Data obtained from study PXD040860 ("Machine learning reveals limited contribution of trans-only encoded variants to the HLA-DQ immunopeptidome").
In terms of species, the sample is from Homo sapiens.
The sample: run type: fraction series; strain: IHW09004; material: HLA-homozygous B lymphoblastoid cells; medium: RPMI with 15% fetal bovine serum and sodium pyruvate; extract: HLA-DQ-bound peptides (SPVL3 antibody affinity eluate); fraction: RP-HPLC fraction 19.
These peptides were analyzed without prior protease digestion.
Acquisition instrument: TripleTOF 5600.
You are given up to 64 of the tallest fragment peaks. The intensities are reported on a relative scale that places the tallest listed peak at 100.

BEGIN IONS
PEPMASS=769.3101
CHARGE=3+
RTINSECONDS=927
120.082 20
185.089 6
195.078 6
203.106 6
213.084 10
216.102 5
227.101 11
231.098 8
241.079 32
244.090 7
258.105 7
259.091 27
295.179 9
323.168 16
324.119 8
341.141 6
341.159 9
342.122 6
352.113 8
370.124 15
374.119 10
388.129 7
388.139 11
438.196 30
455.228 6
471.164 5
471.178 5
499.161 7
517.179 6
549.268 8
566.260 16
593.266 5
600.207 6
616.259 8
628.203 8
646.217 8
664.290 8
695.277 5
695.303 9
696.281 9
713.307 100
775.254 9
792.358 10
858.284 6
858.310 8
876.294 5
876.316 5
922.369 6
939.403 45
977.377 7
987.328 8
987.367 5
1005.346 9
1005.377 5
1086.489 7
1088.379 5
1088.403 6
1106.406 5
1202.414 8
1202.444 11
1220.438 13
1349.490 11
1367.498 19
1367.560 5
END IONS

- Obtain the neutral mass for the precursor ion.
  (m/z − 1.00728) × 3 = 2304.908 Da.

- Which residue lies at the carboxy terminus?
  E = glutamate.

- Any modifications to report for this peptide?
  None.

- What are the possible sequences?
  EEEEEETETNFPEPPQDQE, 99%

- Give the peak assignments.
  120.08 (F immonium), 227.10 (int PE), 231.10 (a2), 241.08 (b2-H2O), 244.09 (int QD), 258.11 (y2-H2O), 259.09 (b2), 323.17 (int PPQ), 370.12 (b3-H2O), 374.12 (y3-NH3), 388.14 (b3), 438.20 (int PPQD), 499.16 (b4-H2O), 517.18 (b4), 549.27 (int PEPPQ), 616.26 (y5), 628.20 (b5-H2O), 646.22 (b5), 664.29 (int PEPPQD), 695.30 (y6-H2O), 696.28 (y6-NH3), 713.31 (y6), 775.25 (b6), 858.31 (b7-H2O), 876.32 (b7), 922.37 (y8-NH3), 939.40 (y8), 987.33 (b8-H2O), 1005.35 (b8), 1086.49 (y9), 1088.38 (b9-H2O), 1106.41 (b9), 1202.44 (b10-H2O), 1220.44 (b10), 1349.49 (b11-H2O), 1367.50 (b11)

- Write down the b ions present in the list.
  b2, b3, b4, b5, b6, b7, b8, b9, b10 and b11.

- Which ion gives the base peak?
  Ion: y6. m/z: 713.307. Corresponds to the last 6 residues (PPQDQE), charge 1+.

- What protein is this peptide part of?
  B-lymphocyte antigen CD20 (MS4A1, P11836), residues 269 to 287.